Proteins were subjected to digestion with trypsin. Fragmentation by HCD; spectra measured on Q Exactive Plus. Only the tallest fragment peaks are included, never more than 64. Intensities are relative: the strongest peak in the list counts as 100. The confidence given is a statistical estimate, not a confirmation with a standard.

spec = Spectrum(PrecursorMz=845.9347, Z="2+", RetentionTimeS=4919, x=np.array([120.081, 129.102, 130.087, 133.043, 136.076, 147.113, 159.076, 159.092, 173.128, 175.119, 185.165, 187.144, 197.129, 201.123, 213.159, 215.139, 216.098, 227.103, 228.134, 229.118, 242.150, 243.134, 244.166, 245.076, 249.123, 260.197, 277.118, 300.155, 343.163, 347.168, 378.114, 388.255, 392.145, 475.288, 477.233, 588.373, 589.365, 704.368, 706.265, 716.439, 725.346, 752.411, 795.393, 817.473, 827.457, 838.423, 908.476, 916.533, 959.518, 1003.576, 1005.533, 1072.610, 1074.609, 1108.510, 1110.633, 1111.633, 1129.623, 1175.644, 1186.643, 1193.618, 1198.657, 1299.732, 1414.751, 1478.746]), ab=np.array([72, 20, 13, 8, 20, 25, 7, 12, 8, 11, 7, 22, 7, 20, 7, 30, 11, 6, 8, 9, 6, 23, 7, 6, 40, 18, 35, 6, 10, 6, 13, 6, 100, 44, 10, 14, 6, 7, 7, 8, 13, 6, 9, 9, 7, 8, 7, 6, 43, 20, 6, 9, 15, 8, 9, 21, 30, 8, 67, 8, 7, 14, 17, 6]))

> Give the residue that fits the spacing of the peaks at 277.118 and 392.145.
The residue matching the gap of 115.027 is aspartate (D), residue mass 115.027.

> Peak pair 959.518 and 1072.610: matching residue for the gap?
Here the gap is 113.092, a match for leucine or isoleucine (L/I) with its residue mass of 113.084.

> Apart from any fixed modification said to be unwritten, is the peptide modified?
None to report.

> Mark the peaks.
[(147.113, "y1"), (260.197, "y2"), (388.255, "y3"), (475.288, "y4"), (588.373, "y5"), (716.439, "y6"), (959.518, "y8"), (1072.610, "y9"), (1129.623, "y10"), (1186.643, "y11"), (1299.732, "y12"), (1414.751, "y13"), (277.118, "b2"), (392.145, "b3"), (129.102, "y1-H2O"), (130.087, "y1-NH3"), (827.457, "y7-NH3"), (249.123, "a2"), (173.128, "int. IS-CO"), (201.123, "int. IS"), (216.098, "int. SQ"), (228.134, "int. LGG"), (229.118, "int. DL"), (242.150, "int. QI"), (245.076, "int. ED"), (343.163, "int. DLGG"), (120.081, "immonium F")]

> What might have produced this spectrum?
{"FEDLGGIDQQISQIK": 0.99}

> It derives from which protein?
26S protease regulatory subunit 6A (GL50803_004365, A8BN33, Giardia intestinalis), residues 224 to 238.